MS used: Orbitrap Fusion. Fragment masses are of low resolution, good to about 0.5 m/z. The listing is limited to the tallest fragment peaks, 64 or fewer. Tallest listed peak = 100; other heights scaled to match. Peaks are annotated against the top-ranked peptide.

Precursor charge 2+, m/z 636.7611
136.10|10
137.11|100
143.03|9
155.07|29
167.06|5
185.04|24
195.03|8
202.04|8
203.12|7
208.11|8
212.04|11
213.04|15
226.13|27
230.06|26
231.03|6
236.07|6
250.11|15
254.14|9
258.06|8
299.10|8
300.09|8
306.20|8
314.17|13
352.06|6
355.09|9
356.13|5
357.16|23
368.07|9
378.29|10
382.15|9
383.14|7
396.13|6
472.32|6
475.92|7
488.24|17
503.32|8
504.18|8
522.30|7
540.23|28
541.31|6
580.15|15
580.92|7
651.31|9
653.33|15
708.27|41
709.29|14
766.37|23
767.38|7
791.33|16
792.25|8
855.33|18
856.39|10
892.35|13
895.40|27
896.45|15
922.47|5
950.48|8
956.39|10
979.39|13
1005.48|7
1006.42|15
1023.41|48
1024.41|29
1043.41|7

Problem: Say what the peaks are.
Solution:
155.07 y1 +K[Label:13C(6)15N(2)]
226.13 y2 +A
357.16 y3 +M
488.24 y4 +M
651.31 y5 +Y
708.27 y6 +G
855.33 y7 +M[Oxidation]
956.39 y8 +T
1043.41 y9 +S
522.30 y9 2+
230.06 b2 +DN
137.11 y1-H2O
208.11 y2-H2O
212.04 b2-H2O
213.04 b2-NH3
299.10 b3-H2O
300.09 b3-NH3
202.04 a2
136.10 Y immonium
709.29 y6 M+1
856.39 y7 M+1

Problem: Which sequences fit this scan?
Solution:
- DNSTM[Oxidation]GYMMAK[Label:13C(6)15N(2)] (99%)

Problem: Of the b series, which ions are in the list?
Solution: b2.

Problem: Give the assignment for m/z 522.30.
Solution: Peak at m/z 522.30, assigned y9 2+: the last 9 residues (STMGYMMAK), charge 2+.

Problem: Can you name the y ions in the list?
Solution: y1, y2, y3, y4, y5, y6, y7, y8 and y9.

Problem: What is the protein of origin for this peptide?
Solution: Heat shock protein HSP 90-beta (HSP90AB1, P08238), residues 613 to 623 (shared; other genes: 1).